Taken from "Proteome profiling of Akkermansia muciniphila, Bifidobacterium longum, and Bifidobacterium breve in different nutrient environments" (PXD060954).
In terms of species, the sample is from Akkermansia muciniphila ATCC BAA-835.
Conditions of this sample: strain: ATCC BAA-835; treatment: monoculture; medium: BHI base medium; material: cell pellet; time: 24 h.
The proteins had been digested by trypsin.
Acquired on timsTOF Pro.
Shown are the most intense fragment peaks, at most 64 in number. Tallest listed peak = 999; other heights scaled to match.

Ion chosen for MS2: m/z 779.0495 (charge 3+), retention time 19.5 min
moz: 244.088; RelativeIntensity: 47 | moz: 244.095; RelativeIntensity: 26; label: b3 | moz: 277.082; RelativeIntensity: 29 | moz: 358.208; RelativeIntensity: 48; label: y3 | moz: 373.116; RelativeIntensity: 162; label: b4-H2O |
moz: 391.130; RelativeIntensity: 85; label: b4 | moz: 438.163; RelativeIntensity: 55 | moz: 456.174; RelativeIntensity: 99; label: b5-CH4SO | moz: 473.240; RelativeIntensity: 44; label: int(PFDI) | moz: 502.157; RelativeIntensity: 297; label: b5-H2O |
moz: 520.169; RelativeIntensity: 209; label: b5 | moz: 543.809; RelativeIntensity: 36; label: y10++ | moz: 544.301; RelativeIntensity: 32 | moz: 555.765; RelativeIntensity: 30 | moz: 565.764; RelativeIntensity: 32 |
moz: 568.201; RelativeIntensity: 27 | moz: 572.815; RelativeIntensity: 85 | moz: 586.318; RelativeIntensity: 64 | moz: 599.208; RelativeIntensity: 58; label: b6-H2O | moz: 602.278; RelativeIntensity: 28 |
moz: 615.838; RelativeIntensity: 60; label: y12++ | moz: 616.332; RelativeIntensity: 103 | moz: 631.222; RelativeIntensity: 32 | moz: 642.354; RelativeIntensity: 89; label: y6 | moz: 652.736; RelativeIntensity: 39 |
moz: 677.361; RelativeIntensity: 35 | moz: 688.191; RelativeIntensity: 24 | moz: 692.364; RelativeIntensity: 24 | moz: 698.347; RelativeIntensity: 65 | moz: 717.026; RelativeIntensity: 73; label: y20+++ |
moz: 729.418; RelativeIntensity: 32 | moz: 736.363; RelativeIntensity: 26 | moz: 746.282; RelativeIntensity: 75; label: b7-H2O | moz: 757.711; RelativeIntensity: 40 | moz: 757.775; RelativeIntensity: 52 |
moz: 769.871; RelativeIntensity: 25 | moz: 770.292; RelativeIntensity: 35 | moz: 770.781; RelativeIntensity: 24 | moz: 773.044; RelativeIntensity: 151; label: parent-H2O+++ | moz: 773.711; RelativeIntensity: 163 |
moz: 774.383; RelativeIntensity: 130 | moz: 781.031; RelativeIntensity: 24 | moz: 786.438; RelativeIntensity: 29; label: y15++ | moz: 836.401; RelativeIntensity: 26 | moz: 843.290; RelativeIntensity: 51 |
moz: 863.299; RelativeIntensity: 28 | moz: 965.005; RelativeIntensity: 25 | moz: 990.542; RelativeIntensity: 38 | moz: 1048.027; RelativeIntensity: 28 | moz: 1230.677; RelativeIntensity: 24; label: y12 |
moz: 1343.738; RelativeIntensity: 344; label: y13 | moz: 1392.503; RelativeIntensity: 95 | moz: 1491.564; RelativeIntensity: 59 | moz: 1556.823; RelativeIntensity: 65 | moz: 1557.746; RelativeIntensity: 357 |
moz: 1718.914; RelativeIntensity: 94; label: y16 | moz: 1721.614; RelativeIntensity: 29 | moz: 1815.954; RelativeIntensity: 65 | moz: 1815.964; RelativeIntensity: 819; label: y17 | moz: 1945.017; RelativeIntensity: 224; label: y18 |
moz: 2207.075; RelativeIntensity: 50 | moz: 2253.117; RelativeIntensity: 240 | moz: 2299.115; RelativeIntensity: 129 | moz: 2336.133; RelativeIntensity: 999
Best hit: EGGM[+15.9949]EPFDIISGPPIHGNIPNK
Confidence: 0.90
Modifications: oxidation on M4
Molecular formula: C103H159N27O33S
Monoisotopic mass: 2334.1314 Da
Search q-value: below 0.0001
Species: Akkermansia muciniphila
Observed mass: 2334.127 Da
Order not shown by the fragments: E1-G2, D8-I9, S11-G12, P13-H16, G17-I19, P20-K22